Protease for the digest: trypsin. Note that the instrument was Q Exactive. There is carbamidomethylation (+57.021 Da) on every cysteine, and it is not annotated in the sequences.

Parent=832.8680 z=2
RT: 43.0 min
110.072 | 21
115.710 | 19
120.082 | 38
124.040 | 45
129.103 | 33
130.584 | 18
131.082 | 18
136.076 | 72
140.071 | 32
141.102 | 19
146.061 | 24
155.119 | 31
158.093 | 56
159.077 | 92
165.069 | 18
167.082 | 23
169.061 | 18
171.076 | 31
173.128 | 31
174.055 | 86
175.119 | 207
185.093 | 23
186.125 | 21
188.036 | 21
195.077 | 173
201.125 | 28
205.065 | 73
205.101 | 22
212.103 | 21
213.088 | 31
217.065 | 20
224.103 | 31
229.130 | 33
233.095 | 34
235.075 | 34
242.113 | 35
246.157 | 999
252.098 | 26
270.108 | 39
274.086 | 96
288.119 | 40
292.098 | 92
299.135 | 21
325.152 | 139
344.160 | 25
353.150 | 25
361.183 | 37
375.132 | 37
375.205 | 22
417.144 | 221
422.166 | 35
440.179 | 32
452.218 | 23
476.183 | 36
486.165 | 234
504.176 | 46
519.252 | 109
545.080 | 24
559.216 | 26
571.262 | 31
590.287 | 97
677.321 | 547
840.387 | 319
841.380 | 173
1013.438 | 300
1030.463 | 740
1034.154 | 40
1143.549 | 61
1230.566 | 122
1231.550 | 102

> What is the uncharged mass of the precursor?
It comes to 1663.721 Da, via (m/z − 1.00728) × 2.

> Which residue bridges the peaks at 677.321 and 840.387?
The match is tyrosine (Y): gap 163.066, residue mass 163.063.

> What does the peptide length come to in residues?
Its length is 15 residues.

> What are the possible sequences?
ETGM[+15.9949]SIW[+3.9949]YSASADAR (90%)

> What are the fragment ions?
internal TG-28 131.082, imm Y 136.076, y1-17 158.093, internal TG 159.077, internal SI-28 173.128, y1 175.119, internal SI 201.125, internal GM[+15.9949] 205.065, b2-18 213.088, internal M[+15.9949]S-18 217.065, y2-17 229.130, internal M[+15.9949]S 235.075, y2 246.157, b3-18 270.108, internal GM[+15.9949]S-18 274.086, b3 288.119, internal GM[+15.9949]S 292.098, y3-17 344.160, y3 361.183, b4-18 417.144, b5-18 504.176, y5 519.252, y6 590.287, y7 677.321, y8 840.387, y9-17 1013.438, y9 1030.463, y10 1143.549, y11 1230.566

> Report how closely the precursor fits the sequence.
m/z (calc) = 832.8647; error = +4.0 ppm.